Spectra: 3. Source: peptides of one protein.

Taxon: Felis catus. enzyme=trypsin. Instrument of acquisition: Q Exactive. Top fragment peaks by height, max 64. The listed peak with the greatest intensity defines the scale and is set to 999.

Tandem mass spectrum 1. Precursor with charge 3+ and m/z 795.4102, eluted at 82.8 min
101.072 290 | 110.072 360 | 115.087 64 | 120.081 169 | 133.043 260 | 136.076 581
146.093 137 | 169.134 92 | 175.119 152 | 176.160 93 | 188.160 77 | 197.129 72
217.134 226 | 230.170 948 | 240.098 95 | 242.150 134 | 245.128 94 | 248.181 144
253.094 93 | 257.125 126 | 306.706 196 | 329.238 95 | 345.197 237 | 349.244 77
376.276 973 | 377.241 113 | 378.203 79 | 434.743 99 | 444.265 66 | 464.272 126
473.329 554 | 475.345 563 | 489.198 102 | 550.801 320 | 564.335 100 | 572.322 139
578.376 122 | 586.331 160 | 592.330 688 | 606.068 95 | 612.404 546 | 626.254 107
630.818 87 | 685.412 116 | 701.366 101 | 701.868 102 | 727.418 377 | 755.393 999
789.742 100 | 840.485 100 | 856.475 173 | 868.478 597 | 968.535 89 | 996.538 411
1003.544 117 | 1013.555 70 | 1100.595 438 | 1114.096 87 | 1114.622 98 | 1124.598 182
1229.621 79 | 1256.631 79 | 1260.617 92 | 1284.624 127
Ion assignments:
mz,ion
101.072,imm Q
110.072,imm H
120.081,imm F
133.043,imm C(cam)
136.076,imm Y
217.134,internal PF-CO
230.170,cleaved tag
242.150,internal LQ
245.128,internal PF
253.094,internal DH
257.125,internal QQ
306.706,y3^2
349.244,a1
376.276,y1
377.241,b1
464.272,b2
475.345,y2
489.198,internal PFED
550.801,y7^2
564.335,a3
592.330,b3
612.404,y3
626.254,internal PFEDH
630.818,y8^2
755.393,b4
840.485,a5
856.475,y5
868.478,b5
996.538,b6
1003.544,y6
1100.595,y7
1124.598,b7
1256.631,a8
1260.617,y8
1284.624,b8
What it could be:
1. (tmt)-FSQYLQQC(cam)PFEDHVK(tmt) (99%)

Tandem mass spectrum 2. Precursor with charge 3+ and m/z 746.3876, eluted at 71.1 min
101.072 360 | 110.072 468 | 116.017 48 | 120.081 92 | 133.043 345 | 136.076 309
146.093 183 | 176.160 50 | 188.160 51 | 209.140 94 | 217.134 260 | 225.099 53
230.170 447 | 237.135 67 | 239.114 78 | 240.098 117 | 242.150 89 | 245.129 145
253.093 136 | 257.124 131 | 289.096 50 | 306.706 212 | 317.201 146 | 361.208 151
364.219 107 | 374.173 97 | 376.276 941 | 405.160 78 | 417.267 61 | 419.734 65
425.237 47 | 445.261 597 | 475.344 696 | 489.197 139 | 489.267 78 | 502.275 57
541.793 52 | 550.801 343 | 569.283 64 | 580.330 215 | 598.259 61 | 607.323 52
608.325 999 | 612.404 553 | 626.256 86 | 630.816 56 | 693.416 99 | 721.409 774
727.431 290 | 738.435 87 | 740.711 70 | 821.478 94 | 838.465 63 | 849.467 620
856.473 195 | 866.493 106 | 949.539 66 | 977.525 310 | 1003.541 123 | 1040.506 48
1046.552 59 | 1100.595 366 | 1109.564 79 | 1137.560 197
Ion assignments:
mz,ion
101.072,imm Q
110.072,imm H
120.081,imm F
133.043,imm C(cam)
136.076,imm Y
209.140,internal HV-CO
217.134,internal PF-CO
225.099,internal DH-CO
230.170,cleaved tag
237.135,internal HV
242.150,internal LQ
245.129,internal PF
253.093,internal DH
257.124,internal QQ
289.096,internal QC(cam)
306.706,y3^2
317.201,b1
364.219,y4^2
374.173,internal PFE
376.276,y1
405.160,internal C(cam)PF
417.267,a2
419.734,y5-H2O^2
445.261,b2
475.344,y2
489.197,internal PFED
502.275,y6^2
541.793,y7-H2O^2
550.801,y7^2
580.330,a3
608.325,b3
612.404,y3
626.256,internal PFEDH
630.816,y8^2
693.416,a4
721.409,b4
727.431,y4
740.711,precursor-NH3^3
821.478,a5
838.465,y5-H2O
849.467,b5
856.473,y5
977.525,b6
1003.541,y6
1100.595,y7
1109.564,a7
1137.560,b7
What it could be:
1. (tmt)-SQYLQQC(cam)PFEDHVK(tmt) (99%)

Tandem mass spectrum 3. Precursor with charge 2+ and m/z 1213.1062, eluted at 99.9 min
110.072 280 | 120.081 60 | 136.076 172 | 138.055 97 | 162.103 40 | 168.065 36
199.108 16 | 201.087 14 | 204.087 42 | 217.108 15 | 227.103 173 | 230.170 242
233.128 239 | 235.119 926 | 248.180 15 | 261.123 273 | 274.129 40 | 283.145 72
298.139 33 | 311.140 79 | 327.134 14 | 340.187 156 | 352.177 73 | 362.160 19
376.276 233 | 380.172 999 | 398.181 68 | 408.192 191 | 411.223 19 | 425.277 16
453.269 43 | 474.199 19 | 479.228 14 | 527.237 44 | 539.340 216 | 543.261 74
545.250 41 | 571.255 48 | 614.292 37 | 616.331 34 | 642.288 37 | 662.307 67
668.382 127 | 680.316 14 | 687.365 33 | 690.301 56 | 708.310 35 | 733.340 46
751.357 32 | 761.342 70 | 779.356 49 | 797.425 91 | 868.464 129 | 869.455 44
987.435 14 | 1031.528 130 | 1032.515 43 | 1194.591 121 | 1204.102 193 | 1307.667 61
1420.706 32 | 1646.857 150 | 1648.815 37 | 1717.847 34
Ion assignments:
mz,ion
110.072,imm H
120.081,imm F
136.076,imm Y
199.108,internal PE-CO
201.087,internal AE
217.108,b2-H2O
227.103,internal PE
230.170,cleaved tag
233.128,internal PY-CO
235.119,b2
261.123,internal PY
283.145,internal YF-CO
298.139,internal APE
311.140,internal YF
327.134,internal YY
340.187,internal PEL
376.276,y1
380.172,b3-H2O
398.181,b3
408.192,internal PYF
411.223,internal APEL
453.269,internal PELL
474.199,internal YFY
479.228,internal FYAP
527.237,b4-H2O
539.340,y2
545.250,b4
571.255,internal PYFY
616.331,internal PELLY
668.382,y3
680.316,a5
690.301,b5-H2O
708.310,b5
751.357,a6
761.342,b6-H2O
779.356,b6
797.425,y4
868.464,y5
987.435,b8-H2O
1031.528,y6
1194.591,y7
1204.102,precursor-H2O^2
1307.667,y8
1646.857,y11
What it could be:
1. HPYFYAPELLYYAEEYK(tmt) (99%)

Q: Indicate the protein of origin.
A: Albumin (ALB, P49064).

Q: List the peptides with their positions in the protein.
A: FSQYLQQCPFEDHVK (51-65), SQYLQQCPFEDHVK (52-65), HPYFYAPELLYYAEEYK (170-186).

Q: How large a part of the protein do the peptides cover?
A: 32 of the 608 residues, or 5%.